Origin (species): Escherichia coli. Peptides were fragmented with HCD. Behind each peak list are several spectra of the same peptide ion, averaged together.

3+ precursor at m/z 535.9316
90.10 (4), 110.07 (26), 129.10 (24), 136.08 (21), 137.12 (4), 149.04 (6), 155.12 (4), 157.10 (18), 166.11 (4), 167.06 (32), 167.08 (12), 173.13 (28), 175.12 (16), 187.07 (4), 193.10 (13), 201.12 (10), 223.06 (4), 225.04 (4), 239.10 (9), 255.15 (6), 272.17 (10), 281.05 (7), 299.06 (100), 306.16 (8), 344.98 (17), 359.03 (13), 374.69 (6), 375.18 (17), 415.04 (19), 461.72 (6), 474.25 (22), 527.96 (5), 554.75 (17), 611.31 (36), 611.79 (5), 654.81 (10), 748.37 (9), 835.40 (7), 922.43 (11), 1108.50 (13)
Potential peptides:
  LSPSLGESSHHVCPR: very high, 99%
PTMs: none
Theoretical neutral mass: 1604.7729 Da
Matched intensity: 45%
Backbone bonds with an ion: 11 of 14
Species: Escherichia coli
Stretches of unproven order: L1-S2, S4-L5, G6-E7
Interpreted peaks: 110.07 is Imm-H, 173.13 is a2, 175.12 is y1, 187.07 is GE internal, 201.12 is b2, 255.15 is y2-NH3, 272.17 is y2, 306.16 is y5^2+, 374.69 is y6^2+, 375.18 is y3, 461.72 is y8^2+, 474.25 is y4, 554.75 is y10^2+, 611.31 is y5, 654.81 is y12^2+, 748.37 is y6, 835.40 is y7, 922.43 is y8, 1108.50 is y10